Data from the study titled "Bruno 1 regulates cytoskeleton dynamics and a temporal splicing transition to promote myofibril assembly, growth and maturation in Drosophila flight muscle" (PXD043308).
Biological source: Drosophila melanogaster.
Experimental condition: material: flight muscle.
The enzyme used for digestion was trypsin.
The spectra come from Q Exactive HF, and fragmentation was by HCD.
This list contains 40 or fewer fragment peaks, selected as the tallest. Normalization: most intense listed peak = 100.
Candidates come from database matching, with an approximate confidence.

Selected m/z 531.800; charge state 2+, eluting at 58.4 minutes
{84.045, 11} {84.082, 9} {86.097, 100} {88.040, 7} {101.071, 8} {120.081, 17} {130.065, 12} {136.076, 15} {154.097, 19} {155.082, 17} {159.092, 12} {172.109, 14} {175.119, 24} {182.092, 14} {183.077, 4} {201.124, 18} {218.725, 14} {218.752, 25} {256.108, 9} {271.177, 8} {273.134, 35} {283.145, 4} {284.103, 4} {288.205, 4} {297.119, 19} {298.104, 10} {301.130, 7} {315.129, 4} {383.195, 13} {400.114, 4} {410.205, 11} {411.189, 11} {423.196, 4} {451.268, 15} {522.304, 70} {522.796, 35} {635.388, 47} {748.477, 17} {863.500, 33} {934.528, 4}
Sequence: QADLIAYLR
Conf.: high
Modifications: none
Matched intensity: 69%
Bonds covered: 8 of 8
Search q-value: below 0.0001
Neutral mass: 1061.585 Da
Fragment matches: 84.045 (imm Q-NH3); 86.097 (imm L/I); 88.040 (imm D); 101.071 (a(1)+); 136.076 (imm Y); 172.109 (a(2)+); 175.119 (y(1)+); 182.092 (b(2)-H2O+); 183.077 (b(2)-NH3+); 271.177 (y(2)-NH3+); 288.205 (y(2)+); 297.119 (b(3)-H2O+); 298.104 (b(3)-NH3+); 315.129 (b(3)+); 410.205 (b(4)-H2O+); 411.189 (b(4)-NH3+); 451.268 (y(3)+); 522.304 (y(4)+); 522.796 (precursor-H2O++); 635.388 (y(5)+); 748.477 (y(6)+); 863.500 (y(7)+); 934.528 (y(8)+)